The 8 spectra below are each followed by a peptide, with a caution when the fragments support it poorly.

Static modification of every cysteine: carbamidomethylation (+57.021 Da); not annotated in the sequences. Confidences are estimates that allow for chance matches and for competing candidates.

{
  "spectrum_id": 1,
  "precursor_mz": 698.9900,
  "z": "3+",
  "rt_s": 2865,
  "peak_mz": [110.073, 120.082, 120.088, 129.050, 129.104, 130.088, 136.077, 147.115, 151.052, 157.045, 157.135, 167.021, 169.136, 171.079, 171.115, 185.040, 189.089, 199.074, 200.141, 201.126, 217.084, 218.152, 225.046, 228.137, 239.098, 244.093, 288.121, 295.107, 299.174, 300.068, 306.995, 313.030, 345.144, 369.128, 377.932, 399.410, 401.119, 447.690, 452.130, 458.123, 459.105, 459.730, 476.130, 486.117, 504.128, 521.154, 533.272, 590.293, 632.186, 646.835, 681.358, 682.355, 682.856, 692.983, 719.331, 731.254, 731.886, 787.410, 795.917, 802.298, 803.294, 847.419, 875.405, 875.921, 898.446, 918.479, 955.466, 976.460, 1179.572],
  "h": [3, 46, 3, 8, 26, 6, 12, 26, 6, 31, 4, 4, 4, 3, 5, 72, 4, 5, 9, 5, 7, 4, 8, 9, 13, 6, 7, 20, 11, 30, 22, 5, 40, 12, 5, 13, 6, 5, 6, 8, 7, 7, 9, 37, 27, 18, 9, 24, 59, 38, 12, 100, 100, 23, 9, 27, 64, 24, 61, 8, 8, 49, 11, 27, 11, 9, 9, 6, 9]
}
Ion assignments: 147.115 y(1) +K | 847.419 y(7) | 459.730 y(8)++ +A | 533.272 y(9)++ +F | 1179.572 y(10) +N | 590.293 y(10)++ | 646.835 y(11)++ +L | 682.355 y(12)++ +A | 731.886 y(13)++ +V | 795.917 y(14)++ +Q | 875.921 y(15)++ +C | 244.093 b(3) +AGD | 345.144 b(4) +T | 129.104 y(1)-H2O | 130.088 y(1)-NH3 | 787.410 y(14)-NH3++ | 171.115 int VA | 189.089 int DT-CO | 199.074 int DT-H2O | 200.141 int AK | 217.084 int DT | 228.137 int QV | 299.174 int QVA | 120.082 immonium F | 682.856 y(12)++ iso1
Shortlist:
1. AGDTCQVALNFANEEEAKK	90%

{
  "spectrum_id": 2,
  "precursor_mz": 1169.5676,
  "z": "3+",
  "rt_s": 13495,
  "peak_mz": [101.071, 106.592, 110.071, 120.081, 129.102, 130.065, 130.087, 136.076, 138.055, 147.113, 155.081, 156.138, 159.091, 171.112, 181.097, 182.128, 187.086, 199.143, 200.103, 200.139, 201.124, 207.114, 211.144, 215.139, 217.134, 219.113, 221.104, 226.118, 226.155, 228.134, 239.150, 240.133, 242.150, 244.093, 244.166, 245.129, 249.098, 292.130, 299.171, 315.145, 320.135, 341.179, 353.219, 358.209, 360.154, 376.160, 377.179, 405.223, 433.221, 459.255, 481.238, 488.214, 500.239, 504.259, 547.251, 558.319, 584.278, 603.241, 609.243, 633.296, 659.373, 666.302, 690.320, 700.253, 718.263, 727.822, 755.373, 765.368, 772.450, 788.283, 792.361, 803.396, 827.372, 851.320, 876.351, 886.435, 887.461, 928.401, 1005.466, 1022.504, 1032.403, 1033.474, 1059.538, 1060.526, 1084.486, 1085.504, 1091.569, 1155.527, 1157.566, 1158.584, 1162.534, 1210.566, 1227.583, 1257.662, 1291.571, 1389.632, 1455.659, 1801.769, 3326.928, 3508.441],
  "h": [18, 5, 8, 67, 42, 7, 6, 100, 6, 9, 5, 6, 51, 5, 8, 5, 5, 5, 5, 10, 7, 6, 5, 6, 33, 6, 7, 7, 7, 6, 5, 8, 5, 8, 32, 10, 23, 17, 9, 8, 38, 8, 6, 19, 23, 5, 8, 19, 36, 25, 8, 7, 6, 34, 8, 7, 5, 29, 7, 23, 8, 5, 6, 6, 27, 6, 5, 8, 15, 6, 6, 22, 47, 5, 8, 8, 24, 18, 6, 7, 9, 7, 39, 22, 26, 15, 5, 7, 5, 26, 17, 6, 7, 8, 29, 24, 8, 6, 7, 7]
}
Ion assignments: 147.113 y(1) +K | 244.166 y(2) +P | 358.209 y(3) +N | 459.255 y(4) +T | 558.319 y(5) +V | 659.373 y(6) +T | 772.450 y(7) +L | 1059.538 y(10) +GDD | 1158.584 y(11) +V | 1257.662 y(12) +V | 245.129 b(2) +PF | 360.154 b(3) +D | 488.214 b(4) +Q | 603.241 b(5) +D | 718.263 b(6) +D | 1032.403 b(9) +WGA | 129.102 y(1)-H2O | 130.087 y(1)-NH3 | 226.155 y(2)-H2O | 341.179 y(3)-NH3 | 700.253 b(6)-H2O | 217.134 a(2) | 242.150 int AGI | 299.171 int GIQ | 315.145 int WGA | 101.071 immonium Q | 120.081 immonium F | 159.091 immonium W
Shortlist:
1. PFDQDDWGAWQKFTASAGIQVVGDDLTVTNPK	99%

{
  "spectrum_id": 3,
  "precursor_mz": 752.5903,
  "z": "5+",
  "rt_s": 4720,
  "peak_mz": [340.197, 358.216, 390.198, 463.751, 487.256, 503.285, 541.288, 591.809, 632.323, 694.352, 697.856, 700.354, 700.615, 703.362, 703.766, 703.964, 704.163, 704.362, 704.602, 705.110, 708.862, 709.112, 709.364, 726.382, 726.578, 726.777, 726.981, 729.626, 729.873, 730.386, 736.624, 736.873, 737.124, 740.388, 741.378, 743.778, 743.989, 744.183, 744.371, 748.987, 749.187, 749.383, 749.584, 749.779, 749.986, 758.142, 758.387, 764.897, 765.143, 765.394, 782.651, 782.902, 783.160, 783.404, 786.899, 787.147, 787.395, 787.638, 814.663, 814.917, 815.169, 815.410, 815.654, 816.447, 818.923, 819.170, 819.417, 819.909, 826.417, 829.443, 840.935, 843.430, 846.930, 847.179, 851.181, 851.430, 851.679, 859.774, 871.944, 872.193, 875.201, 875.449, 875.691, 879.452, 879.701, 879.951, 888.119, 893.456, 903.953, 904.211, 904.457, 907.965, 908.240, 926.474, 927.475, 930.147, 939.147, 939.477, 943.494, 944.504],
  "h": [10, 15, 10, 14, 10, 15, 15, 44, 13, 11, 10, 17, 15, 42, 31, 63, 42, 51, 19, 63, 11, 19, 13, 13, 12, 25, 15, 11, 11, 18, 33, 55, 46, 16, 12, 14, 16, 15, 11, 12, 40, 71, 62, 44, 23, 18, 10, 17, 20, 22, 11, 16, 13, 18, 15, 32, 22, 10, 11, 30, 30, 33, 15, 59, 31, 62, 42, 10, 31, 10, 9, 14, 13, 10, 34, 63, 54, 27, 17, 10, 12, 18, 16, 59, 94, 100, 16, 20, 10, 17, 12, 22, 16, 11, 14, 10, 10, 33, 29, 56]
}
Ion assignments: 390.198 y(3) +NEK | 503.285 y(4) +L | 632.323 y(5) +E | 703.362 y(6) +A | 816.447 y(7) +L | 944.504 y(8) +Q | 541.288 y(9)++ +H | 591.809 y(10)++ +T | 740.388 y(20)+++ | 783.404 y(21)+++ +E | 826.417 y(22)+++ +E | 888.119 y(24)+++ +GK | 939.477 y(26)+++ +PG | 703.766 y(32)^5 | 358.216 b(3) +MLL | 487.256 b(4) +E | 730.386 b(6) +KD | 829.443 b(7) +V | 943.494 b(8) +N | 726.382 b(20)+++ | 859.774 b(24)+++ | 893.456 b(25)+++ +T | 939.147 b(26)+++ +H | 927.475 y(8)-NH3 | 463.751 y(8)-H2O++ | 782.902 y(14)-H2O++ | 926.474 b(8)-NH3 | 697.856 b(13)-NH3++ | 748.987 precursor-H2O^5 | 749.187 precursor-NH3^5 | 340.197 int PGGK | 703.964 y(32)^5 iso1 | 704.163 y(32)^5 iso2 | 704.362 y(32)^5 iso3 | 749.383 precursor-NH3^5 iso1 | 749.584 precursor-NH3^5 iso2 | 749.779 precursor-NH3^5 iso3
Shortlist:
1. MLLEKDVNPGGKEETPGQRPAVTETHQLAELNEK	99%

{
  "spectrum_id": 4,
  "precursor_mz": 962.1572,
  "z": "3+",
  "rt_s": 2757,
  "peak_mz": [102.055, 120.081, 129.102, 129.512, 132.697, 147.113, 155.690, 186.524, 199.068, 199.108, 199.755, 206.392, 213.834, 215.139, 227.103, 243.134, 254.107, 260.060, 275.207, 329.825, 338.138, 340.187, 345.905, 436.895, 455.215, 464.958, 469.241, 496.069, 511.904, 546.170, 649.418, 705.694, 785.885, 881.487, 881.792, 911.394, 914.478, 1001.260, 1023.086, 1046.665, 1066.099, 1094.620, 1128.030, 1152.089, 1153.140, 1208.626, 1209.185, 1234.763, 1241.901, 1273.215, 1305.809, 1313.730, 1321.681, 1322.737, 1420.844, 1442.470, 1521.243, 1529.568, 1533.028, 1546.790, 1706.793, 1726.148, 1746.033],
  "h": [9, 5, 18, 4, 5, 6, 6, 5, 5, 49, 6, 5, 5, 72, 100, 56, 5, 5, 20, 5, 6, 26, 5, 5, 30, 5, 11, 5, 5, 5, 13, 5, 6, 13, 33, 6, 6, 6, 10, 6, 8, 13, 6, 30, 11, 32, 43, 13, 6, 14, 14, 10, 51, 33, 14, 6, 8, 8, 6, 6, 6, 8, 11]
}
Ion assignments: 1152.089 y(22)++ | 1208.626 y(23)++ +L | 1321.681 y(25)++ +PE | 243.134 b(2) +IE | 340.187 b(3) +P | 469.241 b(4) +E | 914.478 y(17)-NH3++ | 215.139 a(2) | 102.055 immonium E | 120.081 immonium F
Shortlist:
1. IEPELDGSAQVTSHDASTNGLINFIKQ	60%
2. none of these	40%

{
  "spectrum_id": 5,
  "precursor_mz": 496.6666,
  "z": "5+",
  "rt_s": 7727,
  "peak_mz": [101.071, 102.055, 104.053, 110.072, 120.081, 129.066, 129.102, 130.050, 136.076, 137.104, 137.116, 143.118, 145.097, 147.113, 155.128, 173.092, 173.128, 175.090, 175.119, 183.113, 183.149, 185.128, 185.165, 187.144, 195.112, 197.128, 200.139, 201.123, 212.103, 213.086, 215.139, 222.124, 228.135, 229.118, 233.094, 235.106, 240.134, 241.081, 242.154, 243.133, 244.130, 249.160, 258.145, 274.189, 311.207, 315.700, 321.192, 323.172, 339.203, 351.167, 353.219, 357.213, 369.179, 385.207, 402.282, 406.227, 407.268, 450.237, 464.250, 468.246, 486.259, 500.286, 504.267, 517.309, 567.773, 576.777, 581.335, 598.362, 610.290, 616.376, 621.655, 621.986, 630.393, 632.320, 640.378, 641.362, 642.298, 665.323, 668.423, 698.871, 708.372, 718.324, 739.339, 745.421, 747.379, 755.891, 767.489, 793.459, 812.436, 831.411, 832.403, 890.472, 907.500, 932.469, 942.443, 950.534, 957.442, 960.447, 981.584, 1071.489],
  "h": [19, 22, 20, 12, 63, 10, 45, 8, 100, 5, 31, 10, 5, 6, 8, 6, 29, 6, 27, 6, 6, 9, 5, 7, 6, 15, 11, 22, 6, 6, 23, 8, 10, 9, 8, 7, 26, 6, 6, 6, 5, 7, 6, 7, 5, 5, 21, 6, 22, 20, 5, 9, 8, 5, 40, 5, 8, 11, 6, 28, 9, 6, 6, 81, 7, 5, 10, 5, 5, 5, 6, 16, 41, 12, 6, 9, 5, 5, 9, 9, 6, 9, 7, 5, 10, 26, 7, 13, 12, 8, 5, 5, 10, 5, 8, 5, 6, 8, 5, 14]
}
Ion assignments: 175.119 y(1) +R | 274.189 y(2) +V | 402.282 y(3) +K | 517.309 y(4) +D | 630.393 y(5) +I | 315.700 y(5)++ | 793.459 y(6) +Y | 907.500 y(7) +N | 641.362 y(10)++ +RFA | 698.871 y(11)++ +D | 755.891 y(12)++ +N | 504.267 y(12)+++ | 812.436 y(13)++ +L | 708.372 y(17)+++ | 258.145 b(2) +EK | 357.213 b(3) +V | 486.259 b(4) +E | 500.286 y(4)-NH3 | 890.472 y(7)-NH3 | 747.379 y(12)-NH3++ | 932.469 y(15)-NH3++ | 240.134 b(2)-H2O | 339.203 b(3)-H2O | 468.246 b(4)-H2O | 581.335 b(5)-H2O | 102.055 a(1) | 200.139 int LN-CO | 201.123 int VE-CO | 215.139 int EL-CO | 228.135 int LN | 229.118 int VE | 243.133 int EL | 244.130 int DK | 101.071 immonium Q | 120.081 immonium F | 136.076 immonium Y
Shortlist:
1. EKVELQELNDRFANYIDKVR	99%

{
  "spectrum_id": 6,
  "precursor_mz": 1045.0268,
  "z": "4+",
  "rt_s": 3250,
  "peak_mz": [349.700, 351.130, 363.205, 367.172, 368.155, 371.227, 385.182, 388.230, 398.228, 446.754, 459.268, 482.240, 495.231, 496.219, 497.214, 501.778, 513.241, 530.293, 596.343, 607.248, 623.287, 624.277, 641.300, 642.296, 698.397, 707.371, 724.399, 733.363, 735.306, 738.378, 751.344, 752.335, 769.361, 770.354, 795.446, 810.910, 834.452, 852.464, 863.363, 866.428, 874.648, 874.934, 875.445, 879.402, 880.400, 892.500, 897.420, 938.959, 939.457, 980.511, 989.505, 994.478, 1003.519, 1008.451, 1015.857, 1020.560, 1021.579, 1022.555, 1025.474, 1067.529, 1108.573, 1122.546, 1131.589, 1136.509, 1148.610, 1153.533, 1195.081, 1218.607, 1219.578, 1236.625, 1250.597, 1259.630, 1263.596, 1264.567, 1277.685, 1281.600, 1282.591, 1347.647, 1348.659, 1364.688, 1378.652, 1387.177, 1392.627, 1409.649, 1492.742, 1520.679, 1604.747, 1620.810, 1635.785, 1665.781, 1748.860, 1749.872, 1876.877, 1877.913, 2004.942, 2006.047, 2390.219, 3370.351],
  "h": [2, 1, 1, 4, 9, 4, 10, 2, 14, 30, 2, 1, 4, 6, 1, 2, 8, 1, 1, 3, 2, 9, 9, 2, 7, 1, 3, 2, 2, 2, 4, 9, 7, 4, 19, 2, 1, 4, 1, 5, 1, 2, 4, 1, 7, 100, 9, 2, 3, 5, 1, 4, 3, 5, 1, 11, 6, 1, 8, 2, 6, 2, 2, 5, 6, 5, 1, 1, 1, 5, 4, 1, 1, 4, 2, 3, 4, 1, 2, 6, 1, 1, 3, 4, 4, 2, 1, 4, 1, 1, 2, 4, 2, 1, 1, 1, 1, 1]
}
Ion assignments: 388.230 y(3) +NVR | 459.268 y(4) +A | 698.397 y(7) +PAA | 349.700 y(7)++ | 795.446 y(8) +P | 398.228 y(8)++ | 892.500 y(9) +P | 446.754 y(9)++ | 1020.560 y(10) +Q | 1148.610 y(11) +Q | 596.343 b(5) | 724.399 b(6) +Q | 852.464 b(7) +Q | 980.511 b(8) +Q | 1108.573 b(9) +Q | 1236.625 b(10) +Q | 1364.688 b(11) +Q | 1492.742 b(12) +Q | 1620.810 b(13) +Q | 810.910 b(13)++ | 1748.860 b(14) +Q | 874.934 b(14)++ | 938.959 b(15)++ +Q | 1195.081 b(19)++ | 1387.177 b(22)++ +QQQ | 1003.519 y(10)-NH3 | 1131.589 y(11)-NH3 | 1259.630 y(12)-NH3 | 707.371 b(6)-NH3 | 834.452 b(7)-H2O | 482.240 b(8)-NH3++ | 1218.607 b(10)-H2O | 1347.647 b(11)-NH3 | 738.378 b(12)-NH3++ | 866.428 b(14)-NH3++ | 994.478 b(16)-NH3++ | 1122.546 b(18)-NH3++ | 1250.597 b(20)-NH3++ | 1378.652 b(22)-NH3++ | 363.205 int PPPA | 385.182 int QQQ | 513.241 int QQQQ | 939.457 b(15)++ iso1 | 1348.659 b(11)-NH3 iso1 | 1749.872 b(14) iso1
Shortlist:
1. LKPQ(+0.98)QQQQQQQQQQQQQQQQQQQQQQPPPAAANVR	55%
2. LKPQQ(+0.98)QQQQQQQQQQQQQQQQQQQQQPPPAAANVR	40%
Positional isomers that this scan does not fully resolve.

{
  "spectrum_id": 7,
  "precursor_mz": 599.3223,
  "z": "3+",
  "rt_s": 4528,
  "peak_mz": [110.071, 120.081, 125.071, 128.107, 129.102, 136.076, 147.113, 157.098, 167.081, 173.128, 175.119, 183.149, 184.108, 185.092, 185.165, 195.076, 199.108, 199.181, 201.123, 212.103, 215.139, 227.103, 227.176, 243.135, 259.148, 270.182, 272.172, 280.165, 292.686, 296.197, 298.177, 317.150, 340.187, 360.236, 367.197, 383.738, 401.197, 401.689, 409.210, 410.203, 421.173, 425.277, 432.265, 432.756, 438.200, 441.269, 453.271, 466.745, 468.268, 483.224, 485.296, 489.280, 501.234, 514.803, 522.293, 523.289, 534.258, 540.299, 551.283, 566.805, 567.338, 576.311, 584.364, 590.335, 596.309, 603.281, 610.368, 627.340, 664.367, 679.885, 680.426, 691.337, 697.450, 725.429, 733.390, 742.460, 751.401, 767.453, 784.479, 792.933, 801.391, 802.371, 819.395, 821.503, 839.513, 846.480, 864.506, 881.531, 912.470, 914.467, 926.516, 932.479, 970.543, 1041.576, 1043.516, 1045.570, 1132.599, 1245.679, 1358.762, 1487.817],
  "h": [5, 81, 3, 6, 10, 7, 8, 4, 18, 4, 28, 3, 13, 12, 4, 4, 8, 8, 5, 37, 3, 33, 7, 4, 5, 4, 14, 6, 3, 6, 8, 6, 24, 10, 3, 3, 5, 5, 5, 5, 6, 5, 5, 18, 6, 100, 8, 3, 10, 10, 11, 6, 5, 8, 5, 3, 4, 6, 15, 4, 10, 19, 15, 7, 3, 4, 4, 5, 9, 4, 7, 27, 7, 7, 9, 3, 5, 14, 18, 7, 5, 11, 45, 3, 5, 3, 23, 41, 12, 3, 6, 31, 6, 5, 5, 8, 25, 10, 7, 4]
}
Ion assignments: 175.119 y(1) +R | 360.236 y(3) +GK | 489.280 y(4) +E | 576.311 y(5) +S | 691.337 y(6) +N(+0.98) | 819.395 y(7) +Q | 410.203 y(7)++ | 932.479 y(8) +L | 466.745 y(8)++ | 1045.570 y(9) +L | 523.289 y(9)++ | 1132.599 y(10) +S | 566.805 y(10)++ | 1245.679 y(11) +L | 1358.762 y(12) +L | 679.885 y(12)++ | 1487.817 y(13) +E | 792.933 y(14)++ +P | 212.103 b(2) +PN | 438.200 b(4) +PE | 551.283 b(5) +L | 664.367 b(6) +L | 751.401 b(7) +S | 801.391 y(7)-H2O | 802.371 y(7)-NH3 | 401.197 y(7)-H2O++ | 401.689 y(7)-NH3++ | 914.467 y(8)-H2O | 195.076 b(2)-NH3 | 421.173 b(4)-NH3 | 534.258 b(5)-NH3 | 733.390 b(7)-H2O | 846.480 b(8)-H2O | 184.108 a(2) | 340.187 int PEL | 453.271 int PELL
Shortlist:
1. PNPELLSLLQN(+0.98)SEGKR	99%

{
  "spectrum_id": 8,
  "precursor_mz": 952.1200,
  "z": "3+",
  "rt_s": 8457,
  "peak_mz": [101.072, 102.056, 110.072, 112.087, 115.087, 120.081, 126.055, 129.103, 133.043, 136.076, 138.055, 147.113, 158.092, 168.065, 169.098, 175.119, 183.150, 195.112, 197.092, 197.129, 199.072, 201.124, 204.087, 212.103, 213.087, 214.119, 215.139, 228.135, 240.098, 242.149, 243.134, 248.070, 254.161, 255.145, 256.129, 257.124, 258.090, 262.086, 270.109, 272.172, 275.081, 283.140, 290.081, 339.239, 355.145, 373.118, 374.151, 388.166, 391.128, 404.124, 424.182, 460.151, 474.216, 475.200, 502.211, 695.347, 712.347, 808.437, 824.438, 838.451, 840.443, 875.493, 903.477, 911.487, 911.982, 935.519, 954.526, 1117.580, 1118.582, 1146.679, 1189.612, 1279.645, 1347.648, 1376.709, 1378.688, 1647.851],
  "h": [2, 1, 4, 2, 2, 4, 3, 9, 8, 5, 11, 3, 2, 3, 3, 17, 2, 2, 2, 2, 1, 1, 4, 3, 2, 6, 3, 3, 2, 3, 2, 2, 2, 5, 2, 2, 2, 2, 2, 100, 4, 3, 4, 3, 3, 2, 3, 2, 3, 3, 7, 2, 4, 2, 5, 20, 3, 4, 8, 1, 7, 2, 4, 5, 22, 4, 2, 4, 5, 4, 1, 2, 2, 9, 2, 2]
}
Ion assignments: 175.119 y(1) +R | 272.172 y(2) +P | 695.347 y(6) | 808.437 y(7) +I | 824.438 y(14)++ | 214.119 b(2) +VN | 374.151 b(3) +C | 158.092 y(1)-NH3 | 254.161 y(2)-H2O | 255.145 y(2)-NH3 | 197.092 b(2)-NH3 | 195.112 int PP | 212.103 int PN | 213.087 int DP | 228.135 int VQ | 248.070 int SC | 257.124 int QQ | 258.090 int PC | 262.086 int CE-CO | 275.081 int NC | 290.081 int CE | 339.239 int PLK | 355.145 int PPC | 373.118 int CET-H2O | 388.166 int CVQ | 391.128 int CET | 404.124 int NCE | 424.182 int PPND | 475.200 int SCVQ | 502.211 int PPCF | 712.347 int PPCFPL | 101.072 immonium Q | 102.056 immonium E | 112.087 immonium R-NH3 | 120.081 immonium F | 133.043 immonium C(cam)
Shortlist:
1. VNCETSCVQQPPCFPLKIPPNDPR picked at isotope +1	85%
2. none of these	15%

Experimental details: The specimen is from Homo sapiens. Fragmentation method: HCD.